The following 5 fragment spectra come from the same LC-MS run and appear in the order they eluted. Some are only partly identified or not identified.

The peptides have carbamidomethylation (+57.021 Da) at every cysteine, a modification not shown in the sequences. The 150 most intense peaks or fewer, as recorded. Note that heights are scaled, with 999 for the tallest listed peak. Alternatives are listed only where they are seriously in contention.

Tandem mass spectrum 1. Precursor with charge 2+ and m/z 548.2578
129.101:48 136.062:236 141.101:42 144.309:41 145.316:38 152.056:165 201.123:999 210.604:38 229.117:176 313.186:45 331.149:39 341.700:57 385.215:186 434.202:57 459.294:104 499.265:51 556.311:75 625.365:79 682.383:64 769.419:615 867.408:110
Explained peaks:
y4+: 459.29
y8+: 867.41
y8++: 434.20
b2+: 229.12
y1-H2O+: 129.10
y6-H3PO4+: 625.37
y6-H3PO4++: 313.19
y7-H3PO4+: 682.38
y7-H3PO4++: 341.70
y8-H3PO4+: 769.42
y8-H3PO4++: 385.22
a2+: 201.12
precursor-H3PO4++: 499.27
Sequence: DISGPS(+79.97)PSKK
How sure: 0.90
Runners-up: none
Formula: C43H75N12O19P; Share of listed intensity explained: 79%; Backbone bonds with an ion: 2 of 9; From protein: Methylthioribulose-1-phosphate dehydratase (APIP, Q96GX9)

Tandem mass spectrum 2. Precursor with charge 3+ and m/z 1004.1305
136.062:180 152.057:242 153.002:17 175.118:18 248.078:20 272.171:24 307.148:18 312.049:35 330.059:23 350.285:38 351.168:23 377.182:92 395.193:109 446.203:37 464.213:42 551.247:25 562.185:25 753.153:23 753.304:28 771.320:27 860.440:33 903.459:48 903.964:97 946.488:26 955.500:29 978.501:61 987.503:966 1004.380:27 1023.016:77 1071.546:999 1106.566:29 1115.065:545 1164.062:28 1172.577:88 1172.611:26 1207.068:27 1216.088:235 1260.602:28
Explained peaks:
y1+: 175.12
y17++: 903.46
y19++: 987.50
y20++: 1023.02
y21++: 1071.55
y22++: 1115.07
y23++: 1172.58
y24++: 1216.09
y19-H2O++: 978.50
y23-NH3++: 1164.06
b4-H3PO4+: 395.19
b5-H2O+: 562.19
b8-H3PO4+: 771.32
y17++ isotope: 903.96
Sequence: (-17.03)-QLS(+79.97)TSSDSPAPASSSSQVTASTSQQPVRR
How sure: 0.50
Runners-up: (-17.03)-QLSTS(+79.97)SDSPAPASSSSQVTASTSQQPVRR - 0.20; (-17.03)-QLST(+79.97)SSDSPAPASSSSQVTASTSQQPVRR - 0.15
Same sequence; the site is what is uncertain.
From protein: KAT8 regulatory NSL complex subunit 1 (KANSL1, Q7Z3B3)

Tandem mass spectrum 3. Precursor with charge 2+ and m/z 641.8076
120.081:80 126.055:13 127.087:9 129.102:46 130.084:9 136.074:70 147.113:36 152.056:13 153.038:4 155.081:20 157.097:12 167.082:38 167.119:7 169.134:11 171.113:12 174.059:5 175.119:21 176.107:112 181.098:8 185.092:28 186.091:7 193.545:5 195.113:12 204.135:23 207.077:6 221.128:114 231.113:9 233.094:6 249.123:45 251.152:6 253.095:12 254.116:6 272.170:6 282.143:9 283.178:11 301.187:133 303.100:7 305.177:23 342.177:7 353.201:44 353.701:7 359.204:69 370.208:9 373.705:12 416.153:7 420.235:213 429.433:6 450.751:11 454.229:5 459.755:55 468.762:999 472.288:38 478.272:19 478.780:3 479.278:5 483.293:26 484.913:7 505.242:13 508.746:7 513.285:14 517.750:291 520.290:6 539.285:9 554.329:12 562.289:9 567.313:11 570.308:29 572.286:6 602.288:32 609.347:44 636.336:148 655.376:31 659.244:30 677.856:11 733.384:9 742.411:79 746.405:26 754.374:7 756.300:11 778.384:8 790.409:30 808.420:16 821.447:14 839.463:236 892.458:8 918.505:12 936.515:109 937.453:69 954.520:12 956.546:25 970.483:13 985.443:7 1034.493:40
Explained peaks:
y1+: 147.11
y2+: 204.14
y3+: 301.19
y10+: 1034.49
y10++: 517.75
b2+: 249.12
y1-H2O+: 129.10
y1-NH3+: 130.08
y3-H2O+: 283.18
y4-H3PO4+: 370.21
y5-H3PO4+: 483.29
y6-H3PO4+: 554.33
y7-H3PO4+: 655.38
y8-H3PO4+: 742.41
y9-H3PO4+: 839.46
y9-H3PO4++: 420.24
y10-H3PO4+: 936.52
y10-H3PO4++: 468.76
y10-H2O++: 508.75
b2-H2O+: 231.11
a2+: 221.13
internal PG-CO: 127.09
internal PG: 155.08
internal PS-CO: 157.10
internal PS-H2O: 167.08
internal PP-CO: 167.12
internal PS: 185.09
internal PP: 195.11
internal PPS: 282.14
internal PPSTA: 454.23
internal PPSTAL: 567.31
immonium F: 120.08
Sequence: FTPPSTALS(+79.97)PGK
How sure: 0.98
Runners-up: none
Formula: C55H88N13O20P; Share of listed intensity explained: 68%; Backbone bonds with an ion: 4 of 11; From protein: Runt-related transcription factor 1 (RUNX1, Q01196)

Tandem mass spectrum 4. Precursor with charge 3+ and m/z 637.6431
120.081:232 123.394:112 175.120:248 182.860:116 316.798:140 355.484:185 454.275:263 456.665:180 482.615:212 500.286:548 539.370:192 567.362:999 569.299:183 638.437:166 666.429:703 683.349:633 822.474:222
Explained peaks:
y1+: 175.12
y4+: 500.29
b4+: 454.28
b5+: 567.36
b6+: 666.43
y5-H3PO4+: 569.30
y6-H3PO4+: 683.35
b8-H3PO4+: 822.47
a5+: 539.37
a6+: 638.44
Sequence: RIPSIVSS(+79.97)PLNS(+79.97)PLDR
How sure: 0.80
Runners-up: RIPSIVS(+79.97)SPLNS(+79.97)PLDR - 0.15
Same sequence; the site is what is uncertain.
From protein: Nuclear pore complex protein Nup153 (NUP153, P49790)

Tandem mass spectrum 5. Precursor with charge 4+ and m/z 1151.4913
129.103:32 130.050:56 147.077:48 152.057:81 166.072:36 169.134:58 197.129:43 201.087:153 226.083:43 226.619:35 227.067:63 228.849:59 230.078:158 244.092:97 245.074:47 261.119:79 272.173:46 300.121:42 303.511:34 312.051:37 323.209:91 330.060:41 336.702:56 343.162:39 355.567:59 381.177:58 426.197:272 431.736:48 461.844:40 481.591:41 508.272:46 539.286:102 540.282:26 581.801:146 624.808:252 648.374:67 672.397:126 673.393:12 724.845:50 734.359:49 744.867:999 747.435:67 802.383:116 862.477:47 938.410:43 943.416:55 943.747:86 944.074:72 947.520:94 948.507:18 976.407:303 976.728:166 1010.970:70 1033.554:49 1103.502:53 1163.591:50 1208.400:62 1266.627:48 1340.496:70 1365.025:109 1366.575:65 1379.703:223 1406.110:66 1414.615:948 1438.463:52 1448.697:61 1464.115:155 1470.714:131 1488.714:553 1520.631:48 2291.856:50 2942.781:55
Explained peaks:
y2+: 272.17
y5+: 672.40
y5++: 336.70
y8+: 1033.55
y9++: 581.80
y12+: 1488.71
y12++: 744.87
y13++: 802.38
b2+: 201.09
b9+: 947.52
y12-H2O+: 1470.71
y26-NH3++: 1520.63
b14-H3PO4+: 1448.70
b14-H3PO4++: 724.85
internal PPK: 323.21
internal PPKPEV: 648.37
Sequence: AEPPKPEVVDS(+79.97)TESIPVSDEDS(+79.97)DAMVDDPNDEDFVPFRPR
How sure: 0.15
Runners-up: AEPPKPEVVDS(+79.97)TESIPVS(+79.97)DEDSDAMVDDPNDEDFVPFRPR - 0.10; AEPPKPEVVDSTES(+79.97)IPVSDEDS(+79.97)DAMVDDPNDEDFVPFRPR - 0.10; AEPPKPEVVDSTES(+79.97)IPVS(+79.97)DEDSDAMVDDPNDEDFVPFRPR - 0.10
Same sequence; the site is what is uncertain.

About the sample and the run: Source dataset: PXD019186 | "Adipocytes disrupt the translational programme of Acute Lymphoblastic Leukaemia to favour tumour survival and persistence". Sample organism: Homo sapiens. The protease here was trypsin. Run on Q Exactive.